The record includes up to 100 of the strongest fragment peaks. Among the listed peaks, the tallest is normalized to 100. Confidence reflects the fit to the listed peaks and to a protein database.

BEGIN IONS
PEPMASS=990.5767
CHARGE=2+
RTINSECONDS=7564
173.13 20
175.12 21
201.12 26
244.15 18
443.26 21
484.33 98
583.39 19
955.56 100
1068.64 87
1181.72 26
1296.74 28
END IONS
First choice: TVLEQLDILGSEVVPVLR
Est. probability: 0.99
Molecular formula: C89H154N22O28
Monoisotopic mass: 1979.1303 Da
Intensity explained: 92%
Bond coverage: 8 of 17
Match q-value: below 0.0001
Residues whose order the peaks leave open: T1-V2, L3-L6, G10-V13, P15-L17
Peaks accounted for: 175.12 -> y1, 484.33 -> y4, 583.39 -> y5, 955.56 -> y9, 1068.64 -> y10, 1181.72 -> y11, 1296.74 -> y12, 201.12 -> b2, 173.13 -> a2

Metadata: The sample is from Microbacterium sp. The sample: strain: HG3. Digestion: trypsin. MS/MS acquired on Q Exactive HF.